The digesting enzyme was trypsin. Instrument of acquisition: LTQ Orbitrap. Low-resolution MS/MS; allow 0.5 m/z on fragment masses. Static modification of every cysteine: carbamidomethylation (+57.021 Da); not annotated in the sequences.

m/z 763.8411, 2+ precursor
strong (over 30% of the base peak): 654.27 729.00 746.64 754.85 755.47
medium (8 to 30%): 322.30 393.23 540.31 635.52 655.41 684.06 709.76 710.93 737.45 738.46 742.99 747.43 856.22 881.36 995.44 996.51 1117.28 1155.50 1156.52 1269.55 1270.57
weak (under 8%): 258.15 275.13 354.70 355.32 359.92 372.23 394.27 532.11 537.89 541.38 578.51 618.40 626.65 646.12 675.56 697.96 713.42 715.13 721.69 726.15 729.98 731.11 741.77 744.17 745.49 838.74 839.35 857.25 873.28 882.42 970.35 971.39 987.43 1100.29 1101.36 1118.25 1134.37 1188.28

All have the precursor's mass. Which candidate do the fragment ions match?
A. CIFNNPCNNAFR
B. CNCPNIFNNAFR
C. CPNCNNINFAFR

Answer: C
Matched b and y ions by option: 5 for A, 10 for B and 18 for C.

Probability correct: 0.99
Annotation: 258.15 = b2, 322.30 = y2, 372.23 = b3, 393.23 = y3, 394.27 = y3 iso1, 532.11 = b4, 540.31 = y4, 541.38 = y4 iso1, 635.52 = y10++, 646.12 = b5, 654.27 = y5, 655.41 = y5 iso1, 684.06 = y11++, 754.85 = p-H2O++, 856.22 = b7-NH3, 857.25 = b7-NH3 iso1, 873.28 = b7, 881.36 = y7, 882.42 = y7 iso1, 970.35 = b8-NH3, 971.39 = b8-NH3 iso1, 987.43 = b8, 995.44 = y8, 996.51 = y8 iso1, 1134.37 = b9, 1155.50 = y9, 1156.52 = y9 iso1, 1269.55 = y10, 1270.57 = y10 iso1